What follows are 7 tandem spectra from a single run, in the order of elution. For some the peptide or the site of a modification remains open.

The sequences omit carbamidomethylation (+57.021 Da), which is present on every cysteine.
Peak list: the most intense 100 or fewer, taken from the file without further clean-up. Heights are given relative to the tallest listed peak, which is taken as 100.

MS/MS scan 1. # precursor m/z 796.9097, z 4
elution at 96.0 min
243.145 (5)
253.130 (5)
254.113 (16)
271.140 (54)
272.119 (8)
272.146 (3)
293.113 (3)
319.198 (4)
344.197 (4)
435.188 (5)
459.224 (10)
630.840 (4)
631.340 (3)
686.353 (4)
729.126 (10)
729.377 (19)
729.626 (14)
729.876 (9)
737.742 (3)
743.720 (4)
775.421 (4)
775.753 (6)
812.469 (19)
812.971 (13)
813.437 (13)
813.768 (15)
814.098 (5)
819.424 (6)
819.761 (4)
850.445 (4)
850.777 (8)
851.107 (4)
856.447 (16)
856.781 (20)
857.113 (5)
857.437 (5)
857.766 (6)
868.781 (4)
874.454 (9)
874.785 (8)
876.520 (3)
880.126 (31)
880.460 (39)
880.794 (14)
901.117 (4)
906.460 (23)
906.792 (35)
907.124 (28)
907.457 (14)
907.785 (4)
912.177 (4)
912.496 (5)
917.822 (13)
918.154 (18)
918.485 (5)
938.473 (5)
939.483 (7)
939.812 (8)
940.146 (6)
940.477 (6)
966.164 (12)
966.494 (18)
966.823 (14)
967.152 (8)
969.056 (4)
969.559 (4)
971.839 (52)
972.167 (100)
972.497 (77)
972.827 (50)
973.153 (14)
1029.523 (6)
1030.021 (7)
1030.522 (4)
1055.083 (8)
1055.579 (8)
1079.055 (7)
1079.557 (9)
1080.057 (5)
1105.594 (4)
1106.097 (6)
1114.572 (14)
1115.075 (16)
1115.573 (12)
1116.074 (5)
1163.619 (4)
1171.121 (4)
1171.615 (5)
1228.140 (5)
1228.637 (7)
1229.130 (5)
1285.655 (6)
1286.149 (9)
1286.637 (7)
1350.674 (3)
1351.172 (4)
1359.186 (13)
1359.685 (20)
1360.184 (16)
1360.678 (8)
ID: NGVPVFDNLAVNRPCVNGPPKGQTWFTAK as its M+1 isotope, 0.99
Modified residues: only the fixed ones
Protein match: 3-keto-disaccharide hydrolase domain-containing protein (NEMVEDRAFT_v1g246689, A7SQ30)
Peak identities:
ion	m/z
a3	243.15
b3-H2O	253.13
b3-NH3	254.11
b3	271.14
b3+i	272.15
y3	319.20
int. PVF	344.20
int. PVFD	459.22
y11^2	630.84
y11^2+i	631.34
int. PVFDNL	686.35
y26^4	729.13
y26^4+i	729.38
y26^4+2i	729.63
y26^4+3i	729.88
y24^3	906.46
y24^3+i	906.79
y24^3+2i	907.12
y24^3+3i	907.46
y8	938.47
y25^3	939.48
y25^3+i	939.81
y25^3+2i	940.15
y25^3+3i	940.48
y26^3	971.84
y26^3+i	972.17
y26^3+2i	972.50
y26^3+3i	972.83
y18^2	1029.52
y18^2+i	1030.02
y18^2+2i	1030.52
y19^2	1079.06
y19^2+i	1079.56
y19^2+2i	1080.06
y20^2	1114.57
y20^2+i	1115.08
y20^2+2i	1115.57
y20^2+3i	1116.07
y21^2	1171.12
y21^2+i	1171.62
y22^2	1228.14
y22^2+i	1228.64
y22^2+2i	1229.13
y23^2	1285.66
y23^2+i	1286.15
b25-H2O^2	1350.67
b25-H2O^2+i	1351.17
y24^2	1359.19
y24^2+i	1359.69
y24^2+2i	1360.18
y24^2+3i	1360.68

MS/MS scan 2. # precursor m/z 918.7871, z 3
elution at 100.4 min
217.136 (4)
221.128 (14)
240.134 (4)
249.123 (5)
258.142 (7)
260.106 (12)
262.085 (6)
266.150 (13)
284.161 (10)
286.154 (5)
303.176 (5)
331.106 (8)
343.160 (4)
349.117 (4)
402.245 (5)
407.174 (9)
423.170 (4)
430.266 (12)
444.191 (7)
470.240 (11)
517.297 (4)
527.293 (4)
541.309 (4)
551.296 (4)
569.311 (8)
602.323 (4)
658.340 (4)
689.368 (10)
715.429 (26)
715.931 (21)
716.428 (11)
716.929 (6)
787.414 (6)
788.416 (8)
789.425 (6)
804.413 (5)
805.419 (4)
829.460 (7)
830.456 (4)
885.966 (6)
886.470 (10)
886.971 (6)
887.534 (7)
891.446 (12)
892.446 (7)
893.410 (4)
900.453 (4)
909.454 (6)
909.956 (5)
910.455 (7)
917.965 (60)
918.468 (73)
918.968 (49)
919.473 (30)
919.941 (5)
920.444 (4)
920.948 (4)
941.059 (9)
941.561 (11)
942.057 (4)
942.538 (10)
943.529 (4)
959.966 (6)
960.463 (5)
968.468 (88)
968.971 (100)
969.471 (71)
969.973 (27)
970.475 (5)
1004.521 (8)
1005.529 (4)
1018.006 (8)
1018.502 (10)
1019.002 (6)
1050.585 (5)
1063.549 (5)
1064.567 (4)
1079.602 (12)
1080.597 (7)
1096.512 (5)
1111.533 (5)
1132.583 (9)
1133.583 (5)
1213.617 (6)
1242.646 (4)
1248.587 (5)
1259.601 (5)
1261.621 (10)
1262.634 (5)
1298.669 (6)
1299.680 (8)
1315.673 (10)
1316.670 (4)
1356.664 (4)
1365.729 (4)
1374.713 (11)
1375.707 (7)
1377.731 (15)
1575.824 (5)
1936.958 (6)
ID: TFPSVWVPPGGHLESGETLNQACLR as its M+2 isotope, 0.35
Peak identities:
ion	m/z
a2	221.13
b2	249.12
int. PSV-H2O	266.15
int. PSV	284.16
int. PSVW	470.24
y18-NH3^2	959.97
y18-NH3^2+i	960.46
y18^2	968.47
y18^2+i	968.97
y18^2+2i	969.47
y18^2+3i	969.97
y19^2	1018.01
y19^2+i	1018.50
y19^2+2i	1019.00
y11	1248.59

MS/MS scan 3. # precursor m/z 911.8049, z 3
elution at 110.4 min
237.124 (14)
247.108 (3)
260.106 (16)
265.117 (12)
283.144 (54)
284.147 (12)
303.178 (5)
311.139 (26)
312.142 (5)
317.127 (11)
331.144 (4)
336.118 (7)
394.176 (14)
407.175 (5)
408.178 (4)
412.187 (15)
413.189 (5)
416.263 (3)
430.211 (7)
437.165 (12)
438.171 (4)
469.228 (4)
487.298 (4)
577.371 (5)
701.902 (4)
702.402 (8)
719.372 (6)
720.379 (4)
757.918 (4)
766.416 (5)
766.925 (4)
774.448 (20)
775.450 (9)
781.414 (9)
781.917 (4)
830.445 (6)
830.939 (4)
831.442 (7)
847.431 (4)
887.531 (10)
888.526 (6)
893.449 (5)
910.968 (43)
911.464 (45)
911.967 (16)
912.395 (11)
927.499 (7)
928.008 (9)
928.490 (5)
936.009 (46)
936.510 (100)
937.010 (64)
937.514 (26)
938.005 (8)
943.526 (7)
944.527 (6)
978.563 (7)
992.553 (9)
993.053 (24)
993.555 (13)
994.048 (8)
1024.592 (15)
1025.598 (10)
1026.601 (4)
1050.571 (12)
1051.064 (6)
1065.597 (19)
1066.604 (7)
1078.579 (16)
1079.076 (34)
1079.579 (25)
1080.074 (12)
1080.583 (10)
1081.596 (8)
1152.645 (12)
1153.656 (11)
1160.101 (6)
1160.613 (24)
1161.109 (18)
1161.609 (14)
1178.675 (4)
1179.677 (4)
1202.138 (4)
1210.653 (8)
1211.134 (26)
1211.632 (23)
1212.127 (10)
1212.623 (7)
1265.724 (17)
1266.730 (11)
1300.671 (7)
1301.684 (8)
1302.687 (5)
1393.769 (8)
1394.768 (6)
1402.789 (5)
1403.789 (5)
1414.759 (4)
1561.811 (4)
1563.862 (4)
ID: FYTYGDIPLEEHLQHISSLALQR as its M+3 isotope, 0.99
Modified residues: none
Peak identities:
ion	m/z
a2	283.14
a2+i	284.15
y2	303.18
b2	311.14
b2+i	312.14
int. YGD	336.12
b3-H2O	394.18
b3	412.19
b3+i	413.19
y3	416.26
int. TYGD	437.17
int. TYGD+i	438.17
int. PLEE	469.23
y4	487.30
y12^2	701.90
y12^2+i	702.40
int. PLEEHL	719.37
int. PLEEHL+i	720.38
y13^2	766.42
y7	774.45
y7+i	775.45
y8	887.53
y16-NH3^2	927.50
y16-NH3^2+i	928.01
y16^2	936.01
y16^2+i	936.51
y16^2+2i	937.01
y16^2+3i	937.51
y17^2	992.55
y17^2+i	993.05
y17^2+2i	993.56
y17^2+3i	994.05
y9	1024.59
y9+i	1025.60
y9+2i	1026.60
y19^2	1078.58
y19^2+i	1079.08
y19^2+2i	1079.58
y19^2+3i	1080.07
y10	1152.65
y10+i	1153.66
y20^2	1160.10
y11	1265.72
y11+i	1266.73
y12	1402.79
y12+i	1403.79

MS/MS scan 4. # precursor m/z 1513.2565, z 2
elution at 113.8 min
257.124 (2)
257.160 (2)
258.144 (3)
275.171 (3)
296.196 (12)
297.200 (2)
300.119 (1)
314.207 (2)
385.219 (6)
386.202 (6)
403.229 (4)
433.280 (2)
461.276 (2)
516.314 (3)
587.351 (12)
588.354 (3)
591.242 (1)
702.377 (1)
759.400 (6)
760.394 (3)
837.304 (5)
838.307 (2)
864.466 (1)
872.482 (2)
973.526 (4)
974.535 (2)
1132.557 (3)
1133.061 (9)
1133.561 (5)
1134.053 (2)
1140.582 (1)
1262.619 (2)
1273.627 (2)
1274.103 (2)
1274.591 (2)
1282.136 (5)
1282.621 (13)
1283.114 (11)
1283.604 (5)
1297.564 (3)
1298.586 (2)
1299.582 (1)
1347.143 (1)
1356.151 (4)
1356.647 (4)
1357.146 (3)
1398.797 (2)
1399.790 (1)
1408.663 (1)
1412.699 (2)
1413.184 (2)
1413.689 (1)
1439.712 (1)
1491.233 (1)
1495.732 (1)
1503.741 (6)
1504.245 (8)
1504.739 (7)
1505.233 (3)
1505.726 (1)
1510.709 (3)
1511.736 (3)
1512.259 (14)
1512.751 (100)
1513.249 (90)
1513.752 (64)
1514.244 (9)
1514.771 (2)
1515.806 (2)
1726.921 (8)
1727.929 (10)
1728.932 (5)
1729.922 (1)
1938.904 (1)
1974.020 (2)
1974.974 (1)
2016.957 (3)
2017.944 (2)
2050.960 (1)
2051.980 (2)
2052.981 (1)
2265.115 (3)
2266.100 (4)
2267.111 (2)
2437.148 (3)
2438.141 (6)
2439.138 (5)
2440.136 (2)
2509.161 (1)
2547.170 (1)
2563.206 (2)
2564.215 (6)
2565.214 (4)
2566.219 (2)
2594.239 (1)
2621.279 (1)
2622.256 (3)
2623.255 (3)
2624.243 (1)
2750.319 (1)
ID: VTLFPSDYQMDGRPAMQITLGDAIQQK as its M+2 isotope, 0.80 / VTLFPSDYQMDGRPAMQ[Deamidated]ITLGDAIQQK as its M+1 isotope, 0.20
Protein match: Glycine--tRNA ligase (NEMVEDRAFT_v1g162025, A7RRU7)
Peak identities for the first candidate:
ion	m/z
int. QQ	257.12
y2-H2O	257.16
y2-NH3	258.14
y2	275.17
b3-H2O	296.20
b3-H2O+i	297.20
int. PSD	300.12
b3	314.21
y3-H2O	385.22
y3-NH3	386.20
y3	403.23
a4	433.28
b4	461.28
y4	516.31
y5	587.35
y5+i	588.35
int. PSDYQ	591.24
y6	702.38
y7	759.40
b7	760.39
y8	872.48
y9	973.53
y9+i	974.54
y20^2	1132.56
b20^2	1133.06
b20^2+i	1133.56
b20^2+2i	1134.05
y23-NH3^2	1273.63
y23^2	1282.14
b11	1297.56
y24-NH3^2	1347.14
parent-NH3^2	1503.74
parent-NH3^2+i	1504.25
parent-NH3^2+2i	1504.74
parent-NH3^2+3i	1505.23
b13	1510.71
parent^2	1512.26
parent^2+i	1512.75
parent^2+2i	1513.25
parent^2+3i	1513.75
y16	1726.92
y16+i	1727.93
y16+2i	1728.93
y16+3i	1729.92
b18	2050.96
b18+i	2051.98
b18+2i	2052.98
b20	2265.12
b20+i	2266.10
b20+2i	2267.11
b22	2437.15
b22+i	2438.14
b22+2i	2439.14
b22+3i	2440.14
y23	2563.21
y23+i	2564.22
y23+2i	2565.21
y23+3i	2566.22
b24	2621.28

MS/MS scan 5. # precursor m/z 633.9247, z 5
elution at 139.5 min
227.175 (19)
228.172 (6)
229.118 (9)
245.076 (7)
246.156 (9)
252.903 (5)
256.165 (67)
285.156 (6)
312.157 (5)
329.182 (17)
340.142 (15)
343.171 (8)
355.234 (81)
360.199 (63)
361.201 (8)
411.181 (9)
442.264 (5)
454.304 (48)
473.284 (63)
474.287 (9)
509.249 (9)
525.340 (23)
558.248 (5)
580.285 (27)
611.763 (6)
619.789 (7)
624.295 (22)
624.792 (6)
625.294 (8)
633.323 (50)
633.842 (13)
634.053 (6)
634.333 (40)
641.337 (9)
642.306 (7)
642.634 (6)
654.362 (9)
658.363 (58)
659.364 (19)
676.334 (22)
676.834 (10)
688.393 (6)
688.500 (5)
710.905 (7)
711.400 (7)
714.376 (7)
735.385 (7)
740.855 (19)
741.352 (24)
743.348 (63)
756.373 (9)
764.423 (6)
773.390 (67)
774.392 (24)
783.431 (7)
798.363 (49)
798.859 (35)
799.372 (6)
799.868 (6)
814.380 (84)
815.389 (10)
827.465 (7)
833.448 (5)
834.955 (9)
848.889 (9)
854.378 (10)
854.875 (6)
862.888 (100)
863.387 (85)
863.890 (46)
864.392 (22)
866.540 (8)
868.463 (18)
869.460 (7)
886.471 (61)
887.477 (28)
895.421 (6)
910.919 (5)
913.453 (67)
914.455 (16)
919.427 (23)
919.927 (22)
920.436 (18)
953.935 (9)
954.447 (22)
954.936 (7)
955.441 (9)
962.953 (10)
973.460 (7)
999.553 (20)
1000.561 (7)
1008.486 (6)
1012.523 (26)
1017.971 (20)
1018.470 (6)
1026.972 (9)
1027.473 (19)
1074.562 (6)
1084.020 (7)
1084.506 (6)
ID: MAHAFNTTVHQLEDELSQLILDGQINAR as its M+1 isotope, 0.95
Modified residues: none
Protein match: PCI domain-containing protein (NEMVEDRAFT_v1g189928, A7SHI2)
Peak identities:
ion	m/z
int. LI	227.18
int. LD	229.12
int. ED	245.08
y2	246.16
int. LSQ	329.18
b3	340.14
y3-NH3	343.17
int. QLI	355.23
y3	360.20
y3+i	361.20
b4	411.18
int. LSQL	442.26
y4	473.28
y4+i	474.29
b5	558.25
b11^2	619.79
y6-NH3	641.34
b17^3	642.31
y6	658.36
y6+i	659.36
b12^2	676.33
b12^2+i	676.83
b13^2	740.86
b13^2+i	741.35
y7-NH3	756.37
y7	773.39
y7+i	774.39
b14^2	798.36
b14^2+i	798.86
b15-NH3^2	854.38
b15-NH3^2+i	854.88
b15^2	862.89
b15^2+i	863.39
b15^2+2i	863.89
b15^2+3i	864.39
y8-H2O	868.46
y8-H2O+i	869.46
y8	886.47
y8+i	887.48
b16-NH3^2	910.92
b16^2	919.43
b16^2+i	919.93
b16^2+2i	920.44
b17-H2O^2	953.94
b17-NH3^2	954.45
b17^2	962.95
b9	973.46
y9	999.55
y9+i	1000.56
b18-H2O^2	1017.97
b18-H2O^2+i	1018.47
b18^2	1026.97
b18^2+i	1027.47

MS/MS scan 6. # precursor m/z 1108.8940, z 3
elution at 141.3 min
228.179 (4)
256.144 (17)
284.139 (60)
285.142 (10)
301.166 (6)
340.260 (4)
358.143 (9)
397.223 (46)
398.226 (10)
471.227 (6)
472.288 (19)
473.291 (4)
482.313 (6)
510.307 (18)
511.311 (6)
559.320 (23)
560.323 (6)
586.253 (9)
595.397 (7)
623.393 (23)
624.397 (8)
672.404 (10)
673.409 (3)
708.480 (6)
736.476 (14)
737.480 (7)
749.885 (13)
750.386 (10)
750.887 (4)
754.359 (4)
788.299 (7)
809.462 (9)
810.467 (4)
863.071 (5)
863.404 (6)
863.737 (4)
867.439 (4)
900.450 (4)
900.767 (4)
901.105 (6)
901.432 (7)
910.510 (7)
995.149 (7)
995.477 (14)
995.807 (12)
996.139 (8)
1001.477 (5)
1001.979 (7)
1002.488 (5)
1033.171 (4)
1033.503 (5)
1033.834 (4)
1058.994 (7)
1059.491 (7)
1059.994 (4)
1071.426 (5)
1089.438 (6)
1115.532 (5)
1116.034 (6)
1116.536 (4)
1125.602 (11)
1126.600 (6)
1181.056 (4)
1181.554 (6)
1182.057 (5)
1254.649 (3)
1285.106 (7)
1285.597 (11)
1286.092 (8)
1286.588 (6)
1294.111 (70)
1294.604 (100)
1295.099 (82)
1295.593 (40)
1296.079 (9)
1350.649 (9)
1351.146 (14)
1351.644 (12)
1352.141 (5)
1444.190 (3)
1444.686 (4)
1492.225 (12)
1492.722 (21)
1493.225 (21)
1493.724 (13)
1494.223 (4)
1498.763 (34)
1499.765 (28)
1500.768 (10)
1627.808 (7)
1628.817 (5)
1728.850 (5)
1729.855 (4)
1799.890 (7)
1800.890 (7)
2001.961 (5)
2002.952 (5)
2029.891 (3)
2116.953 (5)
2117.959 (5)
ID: LLLPWLPEMIDSDATEPFESQTHLSPTVR as its M+2 isotope, 0.99
Modified residues: none
Protein match: Uncharacterized protein (NEMVEDRAFT_v1g235305, A7SDG1)
Peak identities:
ion	m/z
int. PW-CO	256.14
int. PW	284.14
int. PW+i	285.14
b3	340.26
int. PEM	358.14
int. LPW	397.22
int. LPW+i	398.23
int. LPEM	471.23
y4	472.29
y4+i	473.29
int. LLPW	510.31
int. LLPW+i	511.31
y5	559.32
y5+i	560.32
int. PEMID	586.25
a5	595.40
b5	623.39
b5+i	624.40
y6	672.40
y6+i	673.41
a6	708.48
b6	736.48
b6+i	737.48
y13^2	749.89
y13^2+i	750.39
y13^2+2i	750.89
int. PWLPEM	754.36
y7	809.46
y7+i	810.47
y16^2	900.45
y8	910.51
y26^3	995.15
y26^3+i	995.48
y26^3+2i	995.81
y26^3+3i	996.14
y18^2	1001.48
y18^2+i	1001.98
y18^2+2i	1002.49
y19^2	1058.99
y19^2+i	1059.49
y19^2+2i	1059.99
y20^2	1115.53
y20^2+i	1116.03
y20^2+2i	1116.54
y10	1125.60
y10+i	1126.60
y21^2	1181.06
y21^2+i	1181.55
y21^2+2i	1182.06
y11	1254.65
y23-H2O^2	1285.11
y23-H2O^2+i	1285.60
y23-H2O^2+2i	1286.09
y23-H2O^2+3i	1286.59
y23^2	1294.11
y23^2+i	1294.60
y23^2+2i	1295.10
y23^2+3i	1295.59
y24^2	1350.65
y24^2+i	1351.15
y24^2+2i	1351.64
y24^2+3i	1352.14
y26^2	1492.23
y26^2+i	1492.72
y26^2+2i	1493.23
y26^2+3i	1493.72
y13	1498.76
y13+i	1499.77
y13+2i	1500.77
y14	1627.81
y14+i	1628.82
y15	1728.85
y15+i	1729.86
y16	1799.89
y16+i	1800.89
y18	2001.96
y18+i	2002.95

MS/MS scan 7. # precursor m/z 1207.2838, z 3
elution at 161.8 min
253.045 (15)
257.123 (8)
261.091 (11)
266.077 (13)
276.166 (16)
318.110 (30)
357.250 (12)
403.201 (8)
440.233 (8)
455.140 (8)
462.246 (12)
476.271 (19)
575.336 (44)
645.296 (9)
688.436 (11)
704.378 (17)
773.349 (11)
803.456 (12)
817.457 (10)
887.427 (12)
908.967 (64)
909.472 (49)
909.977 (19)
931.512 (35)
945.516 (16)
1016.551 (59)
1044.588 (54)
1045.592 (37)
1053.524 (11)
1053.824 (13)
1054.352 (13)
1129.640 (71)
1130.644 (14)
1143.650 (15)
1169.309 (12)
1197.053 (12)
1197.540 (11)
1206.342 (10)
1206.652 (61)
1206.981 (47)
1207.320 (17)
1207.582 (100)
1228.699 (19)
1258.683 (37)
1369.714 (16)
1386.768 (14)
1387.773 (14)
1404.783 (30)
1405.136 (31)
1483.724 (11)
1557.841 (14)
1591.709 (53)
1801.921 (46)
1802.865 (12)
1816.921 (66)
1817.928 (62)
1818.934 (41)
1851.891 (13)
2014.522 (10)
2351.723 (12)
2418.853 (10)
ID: MQ[Deamidated]FLGYHLNIAEVGARMEGLQDVIQDIVSEIK as its M+2 isotope, 0.75 / MQFLGYHLN[Deamidated]IAEVGARMEGLQDVIQDIVSEIK as its M+2 isotope, 0.05 / MQFLGYHLNIAEVGARMEGLQ[Deamidated]DVIQDIVSEIK as its M+2 isotope, 0.05
Protein match: Vitellogenin (NEMVEDRAFT_v1g205229, A7S177)
Peak identities for the first candidate:
ion	m/z
b2	261.09
int. MEG	318.11
y4	476.27
y5	575.34
y6	688.44
y7	803.46
y16^2	908.97
y16^2+i	909.47
y16^2+2i	909.98
y8	931.51
y9	1044.59
y9+i	1045.59
y10	1143.65
y11	1258.68
y12-NH3	1369.71
y12	1386.77
y12+i	1387.77
b16	1801.92
y16	1816.92
y16+i	1817.93
y16+2i	1818.93

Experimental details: The sample is from Nematostella vectensis. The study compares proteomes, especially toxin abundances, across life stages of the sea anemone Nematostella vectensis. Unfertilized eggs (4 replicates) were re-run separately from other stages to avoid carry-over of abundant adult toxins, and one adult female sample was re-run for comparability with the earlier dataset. enzyme=trypsin. The fragmentation method was HCD, and the measurements were made on Q Exactive.